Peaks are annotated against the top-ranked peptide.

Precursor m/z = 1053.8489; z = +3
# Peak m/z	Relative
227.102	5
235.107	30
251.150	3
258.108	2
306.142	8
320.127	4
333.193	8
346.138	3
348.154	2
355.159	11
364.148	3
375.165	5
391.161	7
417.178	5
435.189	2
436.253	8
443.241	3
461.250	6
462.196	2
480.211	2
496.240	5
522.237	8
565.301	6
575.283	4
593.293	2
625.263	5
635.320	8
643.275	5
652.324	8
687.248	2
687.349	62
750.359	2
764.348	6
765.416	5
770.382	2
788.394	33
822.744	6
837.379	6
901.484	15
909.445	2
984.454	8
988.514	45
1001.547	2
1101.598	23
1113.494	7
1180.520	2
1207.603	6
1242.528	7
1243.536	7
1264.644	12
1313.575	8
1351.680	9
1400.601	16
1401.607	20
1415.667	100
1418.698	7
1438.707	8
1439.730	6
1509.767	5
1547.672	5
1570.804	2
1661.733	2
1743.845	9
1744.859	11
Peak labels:
m/z 333.193: y2 +WK
m/z 461.250: y3 +Q
m/z 687.349: y5 +PE
m/z 788.394: y6 +T
m/z 901.484: y7 +L
m/z 988.514: y8 +S
m/z 1101.598: y9 +L
m/z 1264.644: y10 +Y
m/z 1351.680: y11 +S
m/z 1438.707: y12 +S
m/z 1509.767: y13 +A
m/z 1743.845: y15 +YA
m/z 443.241: y3-H2O
m/z 770.382: y6-H2O
m/z 355.159: internal PEQ
m/z 1744.859: y15+i
What it could be: {"VETTTPSKQSNN(+0.98)KYAASSYLSLTPEQWK": "unlikely, 30%", "VETTTPSKQSN(+0.98)NKYAASSYLSLTPEQWK": "unlikely, 30%", "VETTTPSKQ(+0.98)SNNKYAASSYLSLTPEQWK": "unlikely, 20%", "VETTTPSKQSNNKYAASSYLSLTPEQWK at M+1": "unlikely, 5%"}
Apparently also in the isolation window: EGEQNFSAEEFSDISEMR/2 at m/z 1052.94, with y4 522.237, y5 635.320, y7 837.379, y8 984.454, y9 1113.494, y10 1242.528, y11 1313.575, y12 1400.601, y13 1547.672

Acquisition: The sample was obtained from Homo sapiens. Fragmentation mode: HCD.